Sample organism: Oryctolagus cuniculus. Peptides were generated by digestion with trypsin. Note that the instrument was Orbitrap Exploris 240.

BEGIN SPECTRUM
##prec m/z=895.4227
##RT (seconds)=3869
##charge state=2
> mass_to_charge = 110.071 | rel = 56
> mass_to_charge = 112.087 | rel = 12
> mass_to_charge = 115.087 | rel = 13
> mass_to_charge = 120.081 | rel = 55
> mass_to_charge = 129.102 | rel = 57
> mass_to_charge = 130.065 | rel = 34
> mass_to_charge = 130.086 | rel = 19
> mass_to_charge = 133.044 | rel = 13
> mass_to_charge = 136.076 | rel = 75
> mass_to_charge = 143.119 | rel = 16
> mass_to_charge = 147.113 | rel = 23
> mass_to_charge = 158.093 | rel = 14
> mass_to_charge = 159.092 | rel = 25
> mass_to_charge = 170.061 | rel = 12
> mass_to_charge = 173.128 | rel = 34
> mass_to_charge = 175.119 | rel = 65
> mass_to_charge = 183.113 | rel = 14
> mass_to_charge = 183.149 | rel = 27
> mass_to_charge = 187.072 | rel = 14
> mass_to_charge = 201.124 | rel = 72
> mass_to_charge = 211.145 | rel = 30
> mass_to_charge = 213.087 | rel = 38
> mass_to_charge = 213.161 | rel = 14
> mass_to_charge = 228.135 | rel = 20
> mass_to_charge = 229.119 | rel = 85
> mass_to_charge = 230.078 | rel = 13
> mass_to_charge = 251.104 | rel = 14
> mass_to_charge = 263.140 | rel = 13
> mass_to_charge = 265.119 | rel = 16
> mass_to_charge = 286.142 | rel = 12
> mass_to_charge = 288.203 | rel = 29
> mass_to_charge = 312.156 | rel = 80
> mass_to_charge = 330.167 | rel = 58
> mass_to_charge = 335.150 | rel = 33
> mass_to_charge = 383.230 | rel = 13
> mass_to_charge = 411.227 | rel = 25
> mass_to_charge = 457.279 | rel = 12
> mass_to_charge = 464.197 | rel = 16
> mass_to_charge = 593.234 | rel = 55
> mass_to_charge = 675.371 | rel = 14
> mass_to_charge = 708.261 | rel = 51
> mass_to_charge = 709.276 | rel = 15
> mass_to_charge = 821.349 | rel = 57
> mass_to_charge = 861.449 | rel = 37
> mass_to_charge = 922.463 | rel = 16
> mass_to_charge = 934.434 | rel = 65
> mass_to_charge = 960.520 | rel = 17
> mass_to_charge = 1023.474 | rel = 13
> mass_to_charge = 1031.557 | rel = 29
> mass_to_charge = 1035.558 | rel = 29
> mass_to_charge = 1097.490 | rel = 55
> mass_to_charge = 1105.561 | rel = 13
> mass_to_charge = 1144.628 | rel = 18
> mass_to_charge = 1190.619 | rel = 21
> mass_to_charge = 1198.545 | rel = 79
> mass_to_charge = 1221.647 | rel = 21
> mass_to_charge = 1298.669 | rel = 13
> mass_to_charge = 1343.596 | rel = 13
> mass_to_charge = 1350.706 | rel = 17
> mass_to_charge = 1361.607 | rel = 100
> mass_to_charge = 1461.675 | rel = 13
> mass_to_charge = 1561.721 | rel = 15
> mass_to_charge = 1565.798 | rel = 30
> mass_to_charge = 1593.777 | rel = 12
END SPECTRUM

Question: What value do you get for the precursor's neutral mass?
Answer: 1788.831 Da. Working: subtract the proton mass 1.00728 from the m/z, then multiply by 2.

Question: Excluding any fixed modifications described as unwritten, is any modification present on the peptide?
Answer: Yes. What should be reported: carbamidomethylation on C13.

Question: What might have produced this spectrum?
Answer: VETVYTYLLDEEC(+57.02)R
Certainty: confident
Other possibilities: none in contention

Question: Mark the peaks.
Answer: 1361.607 -> y(10); 229.119 -> b(2); 312.156 -> b(3)-H2O; 1198.545 -> y(9); 136.076 -> immonium Y; 201.124 -> a(2); 934.434 -> y(7); 175.119 -> y(1); 330.167 -> b(3); 821.349 -> y(6); 1097.490 -> y(8); 593.234 -> y(4); 708.261 -> y(5); 335.150 -> y(2); 411.227 -> b(4)-H2O; 464.197 -> y(3); 265.119 -> int(YT); 1561.721 -> y(12); 158.093 -> y(1)-NH3; 263.140 -> int(VY); 133.044 -> immonium C(cam); 1343.596 -> y(10)-H2O; 112.087 -> immonium R-NH3

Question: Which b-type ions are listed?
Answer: b2 and b3.

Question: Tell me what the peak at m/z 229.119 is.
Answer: That peak, m/z 229.119, is b(2): the first 2 residues (VE), charge 1+.

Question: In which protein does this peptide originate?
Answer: Phosphodiesterase (PDE2A, G1U4Q4), residues 64 to 77.

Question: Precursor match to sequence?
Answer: Taking 895.4193 as the calculated m/z, the error equals +3.8 ppm.